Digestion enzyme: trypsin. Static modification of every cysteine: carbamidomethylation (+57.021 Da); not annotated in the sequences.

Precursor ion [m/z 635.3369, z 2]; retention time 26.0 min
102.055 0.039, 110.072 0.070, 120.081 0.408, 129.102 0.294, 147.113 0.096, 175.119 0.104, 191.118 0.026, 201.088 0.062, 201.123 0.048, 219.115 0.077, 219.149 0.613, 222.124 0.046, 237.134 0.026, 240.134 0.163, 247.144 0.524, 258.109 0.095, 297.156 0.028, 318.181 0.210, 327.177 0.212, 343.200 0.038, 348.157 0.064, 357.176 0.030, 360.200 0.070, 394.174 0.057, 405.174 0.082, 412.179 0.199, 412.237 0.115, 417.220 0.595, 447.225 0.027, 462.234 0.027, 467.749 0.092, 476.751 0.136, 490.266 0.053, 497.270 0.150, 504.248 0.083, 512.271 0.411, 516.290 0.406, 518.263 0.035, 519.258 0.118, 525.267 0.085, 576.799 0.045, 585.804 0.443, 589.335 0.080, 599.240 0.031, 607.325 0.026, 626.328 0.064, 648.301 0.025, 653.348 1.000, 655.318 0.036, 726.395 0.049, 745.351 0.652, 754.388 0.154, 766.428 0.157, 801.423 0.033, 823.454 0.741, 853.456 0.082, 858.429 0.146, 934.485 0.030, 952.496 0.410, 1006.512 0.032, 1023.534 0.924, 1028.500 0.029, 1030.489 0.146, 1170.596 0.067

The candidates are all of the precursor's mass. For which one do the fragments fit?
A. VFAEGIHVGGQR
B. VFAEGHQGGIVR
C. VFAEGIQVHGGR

Best fit: A

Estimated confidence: almost certain, 99%
Matched peaks: 102.055 = E immonium | 110.072 = H immonium | 120.081 = F immonium | 175.119 = y1 | 191.118 = int. FA-28 | 201.088 = int. AE | 219.115 = int. FA | 219.149 = a2 | 237.134 = int. HV | 247.144 = b2 | 258.109 = int. AEG | 318.181 = b3 | 327.177 = y6^2+ | 348.157 = int. FAE | 360.200 = y3 | 405.174 = int. FAEG | 417.220 = y4 | 447.225 = b4 | 467.749 = y9-18^2+ | 476.751 = y9^2+ | 504.248 = b5 | 512.271 = y10^2+ | 516.290 = y5 | 576.799 = y11-18^2+ | 585.804 = y11^2+ | 626.328 = p-18^2+ | 653.348 = y6 | 726.395 = a7 | 754.388 = b7 | 766.428 = y7 | 823.454 = y8 | 853.456 = b8 | 934.485 = y9-18 | 952.496 = y9 | 1006.512 = y10-17 | 1023.534 = y10 | 1170.596 = y11